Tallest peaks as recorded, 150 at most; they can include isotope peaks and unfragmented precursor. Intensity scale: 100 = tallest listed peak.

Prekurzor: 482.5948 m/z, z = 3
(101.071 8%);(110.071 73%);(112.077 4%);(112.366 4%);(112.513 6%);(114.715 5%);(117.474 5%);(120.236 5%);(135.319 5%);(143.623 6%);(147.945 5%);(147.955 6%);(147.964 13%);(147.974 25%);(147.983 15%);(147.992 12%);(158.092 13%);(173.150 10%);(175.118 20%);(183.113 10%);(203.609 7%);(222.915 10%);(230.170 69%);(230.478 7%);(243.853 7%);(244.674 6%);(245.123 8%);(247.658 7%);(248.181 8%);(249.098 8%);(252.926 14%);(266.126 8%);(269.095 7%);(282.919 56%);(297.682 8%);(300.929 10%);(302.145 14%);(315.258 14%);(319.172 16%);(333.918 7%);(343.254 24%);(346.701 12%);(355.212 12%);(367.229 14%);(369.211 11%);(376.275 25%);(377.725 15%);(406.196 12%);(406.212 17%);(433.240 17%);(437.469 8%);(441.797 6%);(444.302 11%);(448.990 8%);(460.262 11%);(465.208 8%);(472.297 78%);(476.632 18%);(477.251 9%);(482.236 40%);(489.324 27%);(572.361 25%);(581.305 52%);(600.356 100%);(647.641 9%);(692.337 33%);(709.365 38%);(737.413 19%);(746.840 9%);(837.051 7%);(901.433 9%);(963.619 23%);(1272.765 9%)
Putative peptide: (tmt)-LEQHQVYGSR
Probability correct: 0.99
Calculated mass: 1444.7626 Da; Error: +0.0 ppm; Share of listed intensity explained: 52%; Protein: Rho GTPase-activating protein 32 (ARHGAP32, A0A8C0SIK4); Taxon: Canis lupus; Neutral mass: 1444.763 Da; Residues whose order the peaks leave open: V6-Y7, G8-S9
Ion assignments:
mz,ion
101.071,immonium Q
110.071,immonium H
158.092,y1-NH3
175.118,y1
230.170,whole tag
245.123,y2-NH3
266.126,int(QH)
302.145,y3-NH3
315.258,a1
319.172,y3
343.254,b1
369.211,b4(2+)
433.240,b5(2+)
444.302,a2
465.208,y4-NH3
472.297,b2
572.361,a3
581.305,y5
600.356,b3
692.337,y6-NH3
709.365,y6
737.413,b4

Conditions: Organism of origin: Canis lupus familiaris. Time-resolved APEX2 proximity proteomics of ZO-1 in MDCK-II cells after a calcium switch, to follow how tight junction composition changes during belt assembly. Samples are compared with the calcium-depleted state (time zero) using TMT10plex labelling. Proteins were digested with trypsin. Data acquired on Orbitrap Fusion Lumos.